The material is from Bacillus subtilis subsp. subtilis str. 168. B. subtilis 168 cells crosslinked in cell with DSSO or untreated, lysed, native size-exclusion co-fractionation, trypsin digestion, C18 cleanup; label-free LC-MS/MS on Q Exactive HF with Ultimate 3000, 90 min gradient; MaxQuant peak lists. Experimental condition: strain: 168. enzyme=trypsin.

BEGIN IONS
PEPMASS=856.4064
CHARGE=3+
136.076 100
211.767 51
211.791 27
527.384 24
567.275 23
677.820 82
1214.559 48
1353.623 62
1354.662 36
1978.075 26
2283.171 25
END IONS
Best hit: LGYQTVHAEQSPGGEDFALYQEK [0.60]
Observed mass: 2566.197 Da
Fragment matches:
y4	567.275
y12	1353.623
b11	1214.559
immonium Y	136.076